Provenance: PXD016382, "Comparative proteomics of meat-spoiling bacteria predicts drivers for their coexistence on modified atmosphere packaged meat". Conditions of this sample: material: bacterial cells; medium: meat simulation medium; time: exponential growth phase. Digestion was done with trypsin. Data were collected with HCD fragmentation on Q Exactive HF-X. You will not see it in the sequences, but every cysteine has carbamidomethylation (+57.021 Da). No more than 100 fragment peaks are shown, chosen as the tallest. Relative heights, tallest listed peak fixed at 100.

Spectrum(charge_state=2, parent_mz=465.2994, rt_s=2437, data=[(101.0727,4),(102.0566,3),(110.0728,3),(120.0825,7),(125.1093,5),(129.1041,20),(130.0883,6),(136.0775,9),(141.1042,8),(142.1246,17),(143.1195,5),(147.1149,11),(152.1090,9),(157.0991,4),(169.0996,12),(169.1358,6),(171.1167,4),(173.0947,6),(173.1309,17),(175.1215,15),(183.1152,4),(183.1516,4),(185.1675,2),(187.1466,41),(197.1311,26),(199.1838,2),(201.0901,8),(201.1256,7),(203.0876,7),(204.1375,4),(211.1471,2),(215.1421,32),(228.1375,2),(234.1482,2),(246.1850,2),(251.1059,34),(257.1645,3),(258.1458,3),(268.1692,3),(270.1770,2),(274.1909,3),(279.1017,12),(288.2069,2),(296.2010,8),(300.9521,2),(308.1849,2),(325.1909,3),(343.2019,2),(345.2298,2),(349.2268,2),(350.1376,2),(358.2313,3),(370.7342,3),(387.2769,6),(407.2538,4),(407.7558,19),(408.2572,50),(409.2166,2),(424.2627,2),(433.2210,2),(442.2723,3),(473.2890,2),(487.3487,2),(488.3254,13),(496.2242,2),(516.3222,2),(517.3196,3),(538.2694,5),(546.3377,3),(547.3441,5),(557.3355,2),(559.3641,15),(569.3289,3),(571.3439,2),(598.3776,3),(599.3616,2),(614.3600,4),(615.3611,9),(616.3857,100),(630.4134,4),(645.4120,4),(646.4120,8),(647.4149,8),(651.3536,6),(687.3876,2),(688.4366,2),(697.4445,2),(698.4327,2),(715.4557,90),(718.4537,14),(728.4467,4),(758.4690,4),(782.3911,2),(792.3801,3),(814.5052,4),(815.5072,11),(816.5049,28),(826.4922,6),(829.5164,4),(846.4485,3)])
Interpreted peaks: y1 175.12, y2 274.19, y3 387.28, y4 488.33, y5 559.36, y6 616.39, y7 715.46, y7^2 358.23, y8 816.50, b2 215.14, b5 442.27, y2-17 257.16, y6-18 598.38, y6-17 599.36, y7-18 697.44, y7-17 698.43, y7-18^2 349.23, b2-18 197.13, b3-18 296.20, b5-18 424.26, a2 187.15, internal VG-28 129.10, internal VG 157.10, internal AT 173.09, internal TV-28 173.13, internal TV-18 183.12, internal TV 201.13, internal VGA 228.14, internal GATI 343.20
Putative peptide: LTVGATIVR [very high]
Molecular formula: C41H76N12O12; Theoretical neutral mass: 928.5706 Da; Matched intensity: 52%; Bond coverage: 8 of 8; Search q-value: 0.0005; Residues the ladder does not order: none